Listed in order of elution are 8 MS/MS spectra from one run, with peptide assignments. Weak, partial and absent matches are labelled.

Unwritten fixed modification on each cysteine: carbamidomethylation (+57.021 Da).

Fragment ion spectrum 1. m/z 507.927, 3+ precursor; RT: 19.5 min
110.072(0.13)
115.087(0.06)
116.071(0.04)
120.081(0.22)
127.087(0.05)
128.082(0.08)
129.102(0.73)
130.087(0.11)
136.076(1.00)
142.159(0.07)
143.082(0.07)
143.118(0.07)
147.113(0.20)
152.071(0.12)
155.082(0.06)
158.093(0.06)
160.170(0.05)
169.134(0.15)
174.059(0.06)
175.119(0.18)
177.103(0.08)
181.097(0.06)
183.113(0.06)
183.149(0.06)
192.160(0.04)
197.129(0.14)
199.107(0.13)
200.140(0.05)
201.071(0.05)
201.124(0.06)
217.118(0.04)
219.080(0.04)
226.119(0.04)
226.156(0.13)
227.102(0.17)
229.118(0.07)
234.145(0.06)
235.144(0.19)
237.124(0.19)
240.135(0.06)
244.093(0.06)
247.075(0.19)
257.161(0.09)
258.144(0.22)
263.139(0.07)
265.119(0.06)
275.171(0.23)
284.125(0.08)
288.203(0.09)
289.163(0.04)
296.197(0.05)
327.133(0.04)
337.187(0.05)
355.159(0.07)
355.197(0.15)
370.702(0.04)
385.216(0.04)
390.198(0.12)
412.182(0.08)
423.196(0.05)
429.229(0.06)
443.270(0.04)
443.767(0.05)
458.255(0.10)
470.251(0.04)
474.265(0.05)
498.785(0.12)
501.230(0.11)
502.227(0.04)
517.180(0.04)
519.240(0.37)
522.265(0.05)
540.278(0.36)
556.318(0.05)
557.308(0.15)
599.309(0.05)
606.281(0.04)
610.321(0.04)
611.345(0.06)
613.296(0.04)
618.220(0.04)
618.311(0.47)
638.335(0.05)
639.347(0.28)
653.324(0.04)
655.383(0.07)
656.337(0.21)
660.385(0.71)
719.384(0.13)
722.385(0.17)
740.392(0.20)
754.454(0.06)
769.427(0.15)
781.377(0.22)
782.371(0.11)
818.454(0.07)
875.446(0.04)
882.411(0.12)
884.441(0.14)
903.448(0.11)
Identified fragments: 136.076 is imm Y; 129.102 is y1-H2O; 618.311 is y5; 519.240 is y4; 540.278 is b6; 639.347 is b7; 275.171 is y2; 258.144 is y2-NH3; 781.377 is y6; 740.392 is b8; 147.113 is y1; 722.385 is b8-H2O; 882.411 is y7; 390.198 is y3; 903.448 is b9; 501.230 is y4-H2O; 130.087 is y1-NH3; 257.161 is y2-H2O; 284.125 is int. GPE; 355.159 is int. PEGA; 522.265 is b6-H2O; 226.119 is b5-H2O^2; 370.702 is b8^2
Best candidate: KGPEGAVTYVEDQK picked at isotope +1
How sure: 0.99
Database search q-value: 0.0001
Protein's organism: Anaerostipes caccae
Neutral mass: 1520.759 Da (M+1 peak)
Order not fixed by the main ion series: K1-A6

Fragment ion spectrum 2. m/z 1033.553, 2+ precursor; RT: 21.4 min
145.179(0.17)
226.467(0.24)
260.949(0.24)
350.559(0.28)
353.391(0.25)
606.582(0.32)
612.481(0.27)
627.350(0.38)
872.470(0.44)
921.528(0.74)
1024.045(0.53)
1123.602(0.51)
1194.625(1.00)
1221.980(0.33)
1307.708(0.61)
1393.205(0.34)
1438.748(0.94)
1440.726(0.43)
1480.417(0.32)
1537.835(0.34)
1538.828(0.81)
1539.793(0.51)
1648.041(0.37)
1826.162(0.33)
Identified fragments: 1194.625 is y11; 1438.748 is y13; 921.528 is y8; 1307.708 is y12; 1024.045 is precursor-H2O^2; 627.350 is b6
Best candidate: GKDNIVMIASDHTRPVPSK picked at isotope +1
How sure: 0.90
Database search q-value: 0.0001
Protein's organism: Anaerostipes caccae
Neutral mass: 2065.091 Da (M+1 peak)
Order not fixed by the main ion series: G1-V6, A9-D11, H12-K19

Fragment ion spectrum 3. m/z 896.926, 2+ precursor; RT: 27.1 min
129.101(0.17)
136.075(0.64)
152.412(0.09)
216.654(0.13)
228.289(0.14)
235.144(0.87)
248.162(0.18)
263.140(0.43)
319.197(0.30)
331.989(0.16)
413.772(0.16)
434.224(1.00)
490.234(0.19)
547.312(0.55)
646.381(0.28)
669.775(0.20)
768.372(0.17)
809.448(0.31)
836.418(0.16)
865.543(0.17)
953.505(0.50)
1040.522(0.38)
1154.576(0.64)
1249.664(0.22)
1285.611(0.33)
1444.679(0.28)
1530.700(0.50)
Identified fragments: 434.224 is y4; 235.144 is a2; 1154.576 is y11; 136.075 is imm Y; 547.312 is y5; 953.505 is y9; 1530.700 is y15; 263.140 is b2; 1040.522 is y10; 1285.611 is y12; 809.448 is y7; 319.197 is y3; 646.381 is y6; 490.234 is b5-H2O; 248.162 is y2; 129.101 is y1-H2O
Best candidate: VYSGTMNSGSYVLN[Deamidated]ATK
How sure: 0.99
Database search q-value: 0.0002
Protein's organism: Anaerostipes caccae
Neutral mass: 1791.837 Da
Order not fixed by the main ion series: V1-Y2, S3-T5, G9-S10, T16-K17

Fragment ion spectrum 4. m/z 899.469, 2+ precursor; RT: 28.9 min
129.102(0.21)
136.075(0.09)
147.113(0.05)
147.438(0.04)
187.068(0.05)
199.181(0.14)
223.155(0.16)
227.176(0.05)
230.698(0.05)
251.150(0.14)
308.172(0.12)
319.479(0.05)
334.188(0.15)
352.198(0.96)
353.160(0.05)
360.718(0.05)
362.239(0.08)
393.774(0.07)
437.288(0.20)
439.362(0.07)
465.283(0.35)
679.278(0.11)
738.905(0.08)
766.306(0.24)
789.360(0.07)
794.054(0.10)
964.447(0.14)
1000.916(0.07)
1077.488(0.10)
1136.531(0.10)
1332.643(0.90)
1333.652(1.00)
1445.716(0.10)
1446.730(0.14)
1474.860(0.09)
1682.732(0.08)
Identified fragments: 1333.652 is y12 M+1; 352.198 is b3; 1332.643 is y12; 465.283 is b4; 766.306 is y6; 129.102 is y1-H2O; 437.288 is a4; 223.155 is int. HL-CO; 334.188 is b3-H2O; 1446.730 is y13 M+1; 251.150 is int. HL; 964.447 is y8; 679.278 is y5; 1445.716 is y13; 147.113 is y1
Best candidate: LTHLPTGIVVSCQDEK picked at isotope +1
How sure: 0.90
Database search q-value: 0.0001
Protein's organism: Anaerostipes caccae
Neutral mass: 1796.923 Da (M+1 peak)
Order not fixed by the main ion series: L1-H3, P5-I8, C12-E15

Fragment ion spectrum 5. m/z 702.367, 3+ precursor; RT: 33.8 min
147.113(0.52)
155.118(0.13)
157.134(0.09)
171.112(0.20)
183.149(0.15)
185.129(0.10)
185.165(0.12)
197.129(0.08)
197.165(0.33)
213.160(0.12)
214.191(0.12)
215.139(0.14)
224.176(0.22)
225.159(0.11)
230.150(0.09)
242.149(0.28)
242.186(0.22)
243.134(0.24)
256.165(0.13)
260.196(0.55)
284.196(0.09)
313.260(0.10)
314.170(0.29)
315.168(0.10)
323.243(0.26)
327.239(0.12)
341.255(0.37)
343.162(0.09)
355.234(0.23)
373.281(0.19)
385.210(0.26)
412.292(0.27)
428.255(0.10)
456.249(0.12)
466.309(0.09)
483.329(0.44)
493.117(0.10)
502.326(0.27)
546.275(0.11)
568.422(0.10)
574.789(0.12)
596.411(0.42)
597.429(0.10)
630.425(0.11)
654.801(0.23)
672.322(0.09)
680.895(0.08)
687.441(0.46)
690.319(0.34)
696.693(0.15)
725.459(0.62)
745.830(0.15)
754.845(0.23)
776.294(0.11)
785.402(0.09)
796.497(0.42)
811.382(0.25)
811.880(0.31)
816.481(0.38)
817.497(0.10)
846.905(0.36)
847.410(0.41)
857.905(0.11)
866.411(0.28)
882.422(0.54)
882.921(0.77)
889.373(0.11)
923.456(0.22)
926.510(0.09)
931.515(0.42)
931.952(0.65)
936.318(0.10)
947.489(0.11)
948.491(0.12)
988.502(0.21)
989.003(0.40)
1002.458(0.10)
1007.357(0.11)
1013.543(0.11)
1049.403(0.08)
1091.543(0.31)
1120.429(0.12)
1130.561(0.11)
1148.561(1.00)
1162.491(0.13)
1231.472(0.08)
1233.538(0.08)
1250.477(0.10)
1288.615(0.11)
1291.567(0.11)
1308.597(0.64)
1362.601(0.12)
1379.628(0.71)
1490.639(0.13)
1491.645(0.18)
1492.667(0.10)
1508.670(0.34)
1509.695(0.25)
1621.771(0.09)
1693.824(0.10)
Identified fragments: 1148.561 is y10; 882.921 is y16^2 M+1; 1379.628 is y12; 931.952 is y17^2; 1308.597 is y11; 725.459 is b7; 260.196 is y2; 882.422 is y16^2; 147.113 is y1; 687.441 is y6; 483.329 is b5; 596.411 is b6; 796.497 is b8; 931.515 is y8; 847.410 is y15^2 M+1; 989.003 is y18^2 M+1; 816.481 is y7; 341.255 is b3; 846.905 is y15^2; 1508.670 is y13; 690.319 is y12^2; 1091.543 is y9; 811.880 is y14^2 M+1; 314.170 is int. ALE; 866.411 is b16^2; 242.149 is int. VAA; 412.292 is b4; 502.326 is y4; 323.243 is b3-H2O; 385.210 is int. AALE; 811.382 is y14^2; 243.134 is int. LE; 754.845 is y13^2; 654.801 is y11^2; 355.234 is int. LVAA; 242.186 is b2; 923.456 is y17-NH3^2; 224.176 is b2-H2O; 988.502 is y18^2; 171.112 is int. VA; 373.281 is y3; 1491.645 is y13-NH3; 745.830 is y13-H2O^2; 215.139 is int. LE-CO; 256.165 is int. AAL; 1490.639 is y13-H2O; 1362.601 is y12-NH3; 185.165 is int. LV-CO; 213.160 is int. LV; 574.789 is y10^2; 214.191 is a2; 1013.543 is b10; 857.905 is b16-NH3^2; 1288.615 is b12; 630.425 is y5; 1291.567 is y11-NH3; 225.159 is b2-NH3; 546.275 is y9^2; 1130.561 is y10-H2O; 493.117 is int. CGCD; 313.260 is a3; 315.168 is int. EGK; 185.129 is int. AL; 568.422 is a6; 1621.771 is y14; 466.309 is b5-NH3; 284.196 is int. LVA; 157.134 is int. AL-CO
Best candidate: KLVAALEACGCDEGKEILK picked at isotope +1
How sure: 0.99
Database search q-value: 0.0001
Protein's organism: Anaerostipes caccae
Neutral mass: 2104.079 Da (M+1 peak)
Order not fixed by the main ion series: none

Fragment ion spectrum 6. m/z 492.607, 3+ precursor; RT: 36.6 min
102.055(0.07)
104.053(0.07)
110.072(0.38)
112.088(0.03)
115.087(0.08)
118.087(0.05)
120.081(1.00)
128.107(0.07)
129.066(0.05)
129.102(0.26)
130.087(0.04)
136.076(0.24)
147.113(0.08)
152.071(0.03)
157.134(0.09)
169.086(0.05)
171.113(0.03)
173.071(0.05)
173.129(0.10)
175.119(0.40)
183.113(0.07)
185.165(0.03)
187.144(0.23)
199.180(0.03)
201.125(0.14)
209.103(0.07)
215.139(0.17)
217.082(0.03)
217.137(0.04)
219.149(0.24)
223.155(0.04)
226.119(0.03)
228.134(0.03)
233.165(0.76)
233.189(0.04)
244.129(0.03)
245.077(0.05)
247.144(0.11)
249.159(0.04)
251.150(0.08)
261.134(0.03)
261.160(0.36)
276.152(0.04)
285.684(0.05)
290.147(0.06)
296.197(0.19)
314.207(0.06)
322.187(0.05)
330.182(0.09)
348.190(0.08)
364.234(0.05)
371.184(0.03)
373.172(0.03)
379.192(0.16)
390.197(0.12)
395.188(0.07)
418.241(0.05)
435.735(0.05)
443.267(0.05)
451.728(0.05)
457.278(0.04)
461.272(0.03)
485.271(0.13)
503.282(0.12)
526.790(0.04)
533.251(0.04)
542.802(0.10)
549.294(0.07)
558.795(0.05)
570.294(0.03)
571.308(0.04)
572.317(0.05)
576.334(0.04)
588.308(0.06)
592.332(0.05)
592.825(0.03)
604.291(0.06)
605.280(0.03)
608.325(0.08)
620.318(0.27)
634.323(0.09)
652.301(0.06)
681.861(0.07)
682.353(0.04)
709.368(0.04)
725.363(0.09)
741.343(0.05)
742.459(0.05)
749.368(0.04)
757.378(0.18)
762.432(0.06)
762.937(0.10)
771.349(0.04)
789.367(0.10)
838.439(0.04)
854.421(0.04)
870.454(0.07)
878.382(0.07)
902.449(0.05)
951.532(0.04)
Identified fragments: 120.081 is imm F; 233.165 is a2; 175.119 is y1; 110.072 is imm H; 261.160 is b2; 296.197 is int. VTL-H2O; 789.367 is y6; 330.182 is int. FVT-H2O; 348.190 is int. FVT; 608.325 is y10^2; 395.188 is y6^2; 104.053 is imm M; 681.861 is y11^2; 314.207 is int. VTL; 290.147 is y2; 652.301 is y5; 558.795 is y9^2; 451.728 is y7^2; 322.187 is int. LHA; 902.449 is y7; 443.267 is b4-H2O; 418.241 is y3; 364.234 is int. LLH; 771.349 is y6-H2O; 461.272 is b4; 112.088 is imm R-NH3
Best candidate: IFVTLLHAM[Dioxidation]KDR
How sure: 0.45
Neutral mass: 1474.799 Da

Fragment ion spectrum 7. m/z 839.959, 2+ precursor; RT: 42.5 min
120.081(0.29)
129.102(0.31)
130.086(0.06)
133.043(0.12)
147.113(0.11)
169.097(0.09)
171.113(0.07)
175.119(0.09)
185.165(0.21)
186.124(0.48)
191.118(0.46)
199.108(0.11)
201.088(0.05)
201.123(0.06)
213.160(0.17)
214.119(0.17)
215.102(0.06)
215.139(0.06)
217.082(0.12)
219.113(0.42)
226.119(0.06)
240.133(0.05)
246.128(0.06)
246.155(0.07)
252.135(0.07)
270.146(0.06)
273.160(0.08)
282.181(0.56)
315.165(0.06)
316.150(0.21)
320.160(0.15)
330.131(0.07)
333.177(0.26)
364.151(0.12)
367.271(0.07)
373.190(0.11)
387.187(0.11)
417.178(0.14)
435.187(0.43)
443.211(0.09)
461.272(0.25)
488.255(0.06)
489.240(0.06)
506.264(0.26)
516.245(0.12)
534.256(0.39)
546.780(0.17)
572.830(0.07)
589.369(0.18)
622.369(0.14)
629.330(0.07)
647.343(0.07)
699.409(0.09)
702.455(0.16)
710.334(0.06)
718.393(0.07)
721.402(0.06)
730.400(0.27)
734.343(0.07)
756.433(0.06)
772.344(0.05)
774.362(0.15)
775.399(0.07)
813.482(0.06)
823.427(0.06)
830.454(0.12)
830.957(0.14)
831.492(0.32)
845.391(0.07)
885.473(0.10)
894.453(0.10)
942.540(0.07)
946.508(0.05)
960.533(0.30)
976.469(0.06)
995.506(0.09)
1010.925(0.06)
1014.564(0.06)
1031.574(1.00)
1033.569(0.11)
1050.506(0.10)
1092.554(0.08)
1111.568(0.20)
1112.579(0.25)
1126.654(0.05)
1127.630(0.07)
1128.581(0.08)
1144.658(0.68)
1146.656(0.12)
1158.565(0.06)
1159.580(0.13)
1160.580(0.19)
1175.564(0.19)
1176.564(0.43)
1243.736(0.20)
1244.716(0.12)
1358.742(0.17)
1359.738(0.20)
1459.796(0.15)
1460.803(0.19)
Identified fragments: 1031.574 is y9; 1144.658 is y10; 186.124 is int. KG; 191.118 is a2; 435.187 is b4; 219.113 is b2; 534.256 is b5; 831.492 is y7; 129.102 is y1-H2O; 960.533 is y8; 120.081 is imm F; 730.400 is y13^2; 506.264 is a5; 333.177 is y3; 461.272 is y4; 316.150 is y3-NH3; 185.165 is int. VI-CO; 1243.736 is y11; 1359.738 is y12 M+1; 1460.803 is y13 M+1; 589.369 is y5; 213.160 is int. VI; 1358.742 is y12; 702.455 is y6; 1459.796 is y13; 320.160 is b3; 830.957 is precursor-NH3^2; 417.178 is b4-H2O; 622.369 is y11^2; 516.245 is b5-H2O; 217.082 is int. TD; 364.151 is int. FTD; 830.454 is precursor-H2O^2; 147.113 is y1; 443.211 is int. IAEE; 572.830 is y10^2; 629.330 is b6-H2O; 1127.630 is y10-NH3; 647.343 is b6; 942.540 is y8-H2O; 330.131 is int. AEE; 1014.564 is y9-NH3; 976.469 is b9; 721.402 is y13-H2O^2; 130.086 is y1-NH3; 215.102 is int. DV; 315.165 is y3-H2O; 813.482 is y7-H2O; 201.088 is int. AE; 1126.654 is y10-H2O
Best candidate: AFTDVIAEELKKGEK picked at isotope +1
How sure: 0.99
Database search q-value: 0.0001
Protein's organism: Anaerostipes caccae
Neutral mass: 1677.903 Da (M+1 peak)
Order not fixed by the main ion series: A1-F2, G13-E14

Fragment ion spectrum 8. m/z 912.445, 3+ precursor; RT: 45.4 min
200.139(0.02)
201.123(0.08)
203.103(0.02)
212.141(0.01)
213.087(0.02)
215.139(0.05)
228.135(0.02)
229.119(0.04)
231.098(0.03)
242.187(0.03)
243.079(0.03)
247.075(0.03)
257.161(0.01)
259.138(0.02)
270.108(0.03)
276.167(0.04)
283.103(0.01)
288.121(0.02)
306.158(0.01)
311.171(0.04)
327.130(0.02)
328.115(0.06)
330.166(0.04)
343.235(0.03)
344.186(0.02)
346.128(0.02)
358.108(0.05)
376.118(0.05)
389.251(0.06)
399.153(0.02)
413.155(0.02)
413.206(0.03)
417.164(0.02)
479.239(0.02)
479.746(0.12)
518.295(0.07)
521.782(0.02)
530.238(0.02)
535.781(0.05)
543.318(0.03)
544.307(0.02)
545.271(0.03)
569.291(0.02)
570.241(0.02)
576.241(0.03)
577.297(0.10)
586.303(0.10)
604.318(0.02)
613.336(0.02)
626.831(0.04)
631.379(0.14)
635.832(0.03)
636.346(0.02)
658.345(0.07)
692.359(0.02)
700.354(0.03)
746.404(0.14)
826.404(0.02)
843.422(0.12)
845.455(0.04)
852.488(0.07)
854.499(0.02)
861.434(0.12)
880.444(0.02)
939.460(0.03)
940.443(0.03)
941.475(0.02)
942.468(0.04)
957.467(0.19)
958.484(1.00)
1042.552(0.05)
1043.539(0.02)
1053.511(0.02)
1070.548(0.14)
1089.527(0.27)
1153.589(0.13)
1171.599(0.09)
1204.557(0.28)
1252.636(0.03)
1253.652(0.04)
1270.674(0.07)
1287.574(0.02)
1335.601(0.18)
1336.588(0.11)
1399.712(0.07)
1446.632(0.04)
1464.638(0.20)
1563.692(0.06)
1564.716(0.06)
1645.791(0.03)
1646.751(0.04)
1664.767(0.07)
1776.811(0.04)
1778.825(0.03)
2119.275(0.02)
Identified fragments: 958.484 is y8; 1204.557 is y10; 1089.527 is y9; 1464.638 is y12; 957.467 is b9; 1335.601 is y11; 1070.548 is b10; 631.379 is y5; 746.404 is y6; 1153.589 is b11-H2O; 479.746 is y8^2; 861.434 is y7; 843.422 is b8; 586.303 is b11^2; 577.297 is b11-H2O^2; 1171.599 is b11; 201.123 is int. TV; 1270.674 is b12; 1664.767 is y14; 658.345 is b6; 518.295 is y4; 1399.712 is b13; 328.115 is int. PDD; 1563.692 is y13; 389.251 is y3; 535.781 is b10^2; 1042.552 is a10; 376.118 is int. EMD; 215.139 is int. IT; 358.108 is int. EMD-H2O; 626.831 is b12-H2O^2; 1253.652 is b12-NH3; 1646.751 is y14-H2O; 1446.632 is y12-H2O; 276.167 is y2; 330.166 is int. TVE; 229.119 is int. VE; 1776.811 is b16; 545.271 is y9^2; 231.098 is int. TE; 343.235 is b3; 247.075 is int. MD; 543.318 is b5; 939.460 is b9-H2O; 1645.791 is b15; 940.443 is b9-NH3; 700.354 is b13^2; 242.187 is b2; 413.206 is b8-H2O^2; 635.832 is b12^2; 570.241 is int. PDDIE; 479.239 is b9^2; 1053.511 is b10-NH3; 826.404 is b8-NH3; 417.164 is int. TEAD; 259.138 is y2-NH3; 200.139 is int. NI-CO; 203.103 is int. TE-CO; 213.087 is int. PD; 344.186 is int. ITE; 228.135 is int. NI
Best candidate: KITEADGQNITVEMDMPDDIEITR picked at isotope +1
How sure: 0.90
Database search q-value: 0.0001
Protein's organism: Anaerostipes caccae
Neutral mass: 2734.313 Da (M+1 peak)
Order not fixed by the main ion series: K1-I2, E4-A5, G7-Q8, T23-R24

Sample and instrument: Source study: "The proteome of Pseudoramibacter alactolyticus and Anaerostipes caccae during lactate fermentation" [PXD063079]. Species listed for the study: Anaerostipes caccae and Pseudoramibacter alactolyticus. The sample: material: cells; time: mid-exponential phase. Cleaved with trypsin. Measured on Q Exactive (HCD).